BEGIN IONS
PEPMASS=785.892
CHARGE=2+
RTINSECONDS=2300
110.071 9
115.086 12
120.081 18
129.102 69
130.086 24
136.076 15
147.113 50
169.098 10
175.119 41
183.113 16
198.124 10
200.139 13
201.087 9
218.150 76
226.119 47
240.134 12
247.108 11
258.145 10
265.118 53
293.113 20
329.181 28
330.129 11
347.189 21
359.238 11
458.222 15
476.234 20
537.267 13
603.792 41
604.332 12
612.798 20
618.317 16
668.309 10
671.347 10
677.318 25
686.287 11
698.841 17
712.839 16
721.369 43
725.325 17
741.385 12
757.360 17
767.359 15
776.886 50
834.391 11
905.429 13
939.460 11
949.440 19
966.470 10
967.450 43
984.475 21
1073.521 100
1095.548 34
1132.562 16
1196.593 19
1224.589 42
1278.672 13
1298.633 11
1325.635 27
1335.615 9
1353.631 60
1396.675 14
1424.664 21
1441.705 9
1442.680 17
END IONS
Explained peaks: 147.113 (y1); 218.150 (y2); 347.189 (y3); 476.234 (y4); 604.332 (y5); 1278.672 (y10); 721.369 (y11(2+)); 293.113 (b2); 725.325 (b5); 967.450 (b7); 1095.548 (b8); 1224.589 (b9); 612.798 (b9(2+)); 1353.631 (b10); 677.318 (b10(2+)); 1424.664 (b11); 712.839 (b11(2+)); 129.102 (y1-18); 130.086 (y1-17); 200.139 (y2-18); 329.181 (y3-18); 458.222 (y4-18); 949.440 (b7-18); 603.792 (b9-18(2+)); 1335.615 (b10-18); 668.309 (b10-18(2+)); 265.118 (a2); 939.460 (a7); 1196.593 (a9); 1325.635 (a10); 1396.675 (a11); 776.886 (precursor-18(2+)); 201.087 (int EA); 240.134 (int EK-18); 258.145 (int EK); 330.129 (int EEA); 120.081 (Imm-F); 136.076 (Imm-Y)
Candidate peptides: {"EYFERLEKEEAK": 0.99}
Elemental formula: C70H107N17O24
Monoisotopic mass: 1569.7675 Da
Cleavages seen: 8 of 11
Precursor neutral mass: 1569.769 Da
Order not shown by the fragments: F3-R5, L6-E7

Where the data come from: Sample from Homo sapiens. Experimental condition: clinical group: histologically normal; time: adult; material: frontal cortex; extract: basic reversed-phase peptide fractionation; method: basic reversed-phase fractionation, LTQ Orbitrap Elite; fraction: 08. The proteins were cleaved with trypsin. Acquired with HCD fragmentation.